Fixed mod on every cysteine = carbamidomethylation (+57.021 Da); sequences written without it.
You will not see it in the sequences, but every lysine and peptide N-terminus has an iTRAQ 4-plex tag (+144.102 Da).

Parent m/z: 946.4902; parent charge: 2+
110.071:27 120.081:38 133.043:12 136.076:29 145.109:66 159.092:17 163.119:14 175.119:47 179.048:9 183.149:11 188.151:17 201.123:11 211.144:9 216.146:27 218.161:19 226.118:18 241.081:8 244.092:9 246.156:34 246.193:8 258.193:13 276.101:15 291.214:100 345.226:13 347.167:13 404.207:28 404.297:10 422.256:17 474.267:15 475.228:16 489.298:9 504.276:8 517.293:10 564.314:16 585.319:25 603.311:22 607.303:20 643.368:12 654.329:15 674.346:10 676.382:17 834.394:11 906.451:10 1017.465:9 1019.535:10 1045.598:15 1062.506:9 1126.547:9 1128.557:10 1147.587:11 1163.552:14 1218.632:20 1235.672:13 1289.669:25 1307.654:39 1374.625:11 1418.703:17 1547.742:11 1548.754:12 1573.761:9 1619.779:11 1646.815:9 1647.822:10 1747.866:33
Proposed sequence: TVEEAAQLALDYMK with a sodium ion in place of a proton (+21.982 Da) (unlocalised) [highly likely]
Protein match: Isoaspartyl peptidase/L-asparaginase (Asrgl1, Q8C0M9) | Position in protein: 260-273 | Precursor neutral mass: 1890.966 Da
Peak identities:
110.071 27 ?
120.081 38 ?
133.043 12 ?
136.076 29 immonium Y
145.109 66 tag ion
159.092 17 ?
163.119 14 ?
175.119 47 ?
179.048 9 ?
183.149 11 ?
188.151 17 ?
201.123 11 ?
211.144 9 ?
216.146 27 ?
218.161 19 a_1
226.118 18 ?
241.081 8 ?
244.092 9 ?
246.156 34 b_1
246.193 8 ?
258.193 13 ?
276.101 15 ?
291.214 100 y_1
345.226 13 b_2
347.167 13 ?
404.207 28 ?
404.297 10 ?
422.256 17 y_2
474.267 15 b_3
475.228 16 ?
489.298 9 ?
504.276 8 ?
517.293 10 ?
564.314 16 ?
585.319 25 y_3
603.311 22 b_4
607.303 20 ?
643.368 12 ?
654.329 15 ?
674.346 10 b_5
676.382 17 ?
834.394 11 ?
906.451 10 y_6
1017.465 9 ?
1019.535 10 y_7
1045.598 15 ?
1062.506 9 ?
1126.547 9 ?
1128.557 10 ?
1147.587 11 y_8
1163.552 14 ?
1218.632 20 y_9
1235.672 13 ?
1289.669 25 y_10
1307.654 39 b_11
1374.625 11 ?
1418.703 17 y_11
1547.742 11 y_12
1548.754 12 y_12 M+1
1573.761 9 ?
1619.779 11 ?
1646.815 9 y_13
1647.822 10 y_13 M+1
1747.866 33 ?

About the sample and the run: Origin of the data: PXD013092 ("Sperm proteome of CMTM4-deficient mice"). The sample was prepared from Mus musculus. The sample: material: sperm; itraq mix: Cmtm4 knockout and wild type. Digested with trypsin. MS instrument: Q Exactive.